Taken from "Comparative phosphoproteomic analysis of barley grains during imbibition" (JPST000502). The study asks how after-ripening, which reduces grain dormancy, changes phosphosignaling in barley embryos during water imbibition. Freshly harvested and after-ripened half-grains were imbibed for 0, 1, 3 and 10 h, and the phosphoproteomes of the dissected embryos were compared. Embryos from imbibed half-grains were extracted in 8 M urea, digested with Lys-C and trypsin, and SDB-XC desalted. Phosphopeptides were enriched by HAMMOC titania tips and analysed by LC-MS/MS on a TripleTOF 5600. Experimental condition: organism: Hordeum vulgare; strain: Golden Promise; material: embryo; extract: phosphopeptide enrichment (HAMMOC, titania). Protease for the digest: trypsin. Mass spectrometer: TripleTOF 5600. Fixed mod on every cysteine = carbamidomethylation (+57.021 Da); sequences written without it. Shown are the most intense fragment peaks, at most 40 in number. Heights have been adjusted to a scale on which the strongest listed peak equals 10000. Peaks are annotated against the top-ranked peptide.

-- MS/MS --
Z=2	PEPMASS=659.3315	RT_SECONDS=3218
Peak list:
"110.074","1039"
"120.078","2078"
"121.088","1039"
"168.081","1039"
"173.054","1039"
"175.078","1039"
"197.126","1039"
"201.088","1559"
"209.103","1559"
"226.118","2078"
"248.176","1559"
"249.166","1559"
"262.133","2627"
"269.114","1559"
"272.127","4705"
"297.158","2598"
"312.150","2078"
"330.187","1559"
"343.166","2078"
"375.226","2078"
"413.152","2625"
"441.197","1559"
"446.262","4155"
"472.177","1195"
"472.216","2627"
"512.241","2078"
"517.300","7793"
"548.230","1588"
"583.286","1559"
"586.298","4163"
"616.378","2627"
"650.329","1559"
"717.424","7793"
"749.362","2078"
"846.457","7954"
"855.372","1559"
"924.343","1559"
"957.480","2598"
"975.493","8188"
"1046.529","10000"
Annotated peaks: 1046.529: y10, 975.493: y9, 846.457: y8, 517.300: y5, 717.424: y7, 272.127: b3, 446.262: y4, 616.378: y6, 957.480: y9-H2O, 343.166: b4, 375.226: y3, 201.088: internal AE, 650.329: precursor-H2O++, 173.054: b2
Candidates, best first: {"GDVAEETVAALDK": "99%"}
PTMs: none
Molecular formula: C55H92N14O23
Calculated monoisotopic mass: 1316.6460 Da
Precursor mass error: +1.9 ppm
Explained intensity: 58%
Bonds covered: 9 of 12
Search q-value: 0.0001
Order not fixed by the main ion series: G1-D2, L11-K13